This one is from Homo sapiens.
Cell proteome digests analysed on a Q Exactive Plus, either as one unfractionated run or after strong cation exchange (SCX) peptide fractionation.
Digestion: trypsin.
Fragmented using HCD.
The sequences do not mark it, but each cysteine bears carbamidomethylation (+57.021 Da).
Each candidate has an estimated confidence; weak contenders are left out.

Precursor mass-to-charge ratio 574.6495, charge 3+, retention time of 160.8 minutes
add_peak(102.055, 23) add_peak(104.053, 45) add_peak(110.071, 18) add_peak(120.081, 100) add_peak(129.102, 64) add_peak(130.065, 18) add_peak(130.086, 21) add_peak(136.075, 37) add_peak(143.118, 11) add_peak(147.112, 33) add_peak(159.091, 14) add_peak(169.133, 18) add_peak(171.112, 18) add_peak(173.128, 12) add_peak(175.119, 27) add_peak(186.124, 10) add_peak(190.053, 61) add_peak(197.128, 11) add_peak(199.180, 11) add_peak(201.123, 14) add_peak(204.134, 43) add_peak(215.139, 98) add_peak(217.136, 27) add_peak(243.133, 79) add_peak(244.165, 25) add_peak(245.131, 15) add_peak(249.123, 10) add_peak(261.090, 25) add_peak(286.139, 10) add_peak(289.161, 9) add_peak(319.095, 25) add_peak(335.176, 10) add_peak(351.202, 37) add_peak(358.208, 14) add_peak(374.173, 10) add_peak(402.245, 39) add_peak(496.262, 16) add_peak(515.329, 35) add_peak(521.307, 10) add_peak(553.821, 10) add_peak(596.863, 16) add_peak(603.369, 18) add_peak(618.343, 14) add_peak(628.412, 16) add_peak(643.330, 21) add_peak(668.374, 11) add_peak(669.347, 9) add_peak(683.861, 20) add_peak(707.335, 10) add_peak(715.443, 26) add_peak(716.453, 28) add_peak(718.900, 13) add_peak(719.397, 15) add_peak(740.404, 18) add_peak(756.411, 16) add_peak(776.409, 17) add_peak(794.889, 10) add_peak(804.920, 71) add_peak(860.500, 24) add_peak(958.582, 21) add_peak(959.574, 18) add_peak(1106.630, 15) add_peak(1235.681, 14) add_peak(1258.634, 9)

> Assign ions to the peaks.
147.11 = y1 +K, 244.17 = y2 +P, 358.21 = y3 +N, 860.50 = y7, 959.57 = y8 +V, 1106.63 = y9 +F, 553.82 = y9(2+), 1235.68 = y10 +E, 618.34 = y10(2+), 683.86 = y11(2+) +M, 740.40 = y12(2+) +I, 804.92 = y13(2+) +E, 243.13 = b2 +LE, 129.10 = y1-H2O, 130.09 = y1-NH3, 215.14 = a2, 374.17 = internal EIM, 102.06 = Imm-E, 104.05 = Imm-M, 120.08 = Imm-F

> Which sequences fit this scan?
LEIMEFVNFLKNPK
Probability correct: 99%

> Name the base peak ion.
Assignment for m/z 120.081: Imm-F, i.e. the immonium ion of phenylalanine.

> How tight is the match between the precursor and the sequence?
The deviation from the calculated m/z of 574.6480 is +2.6 ppm.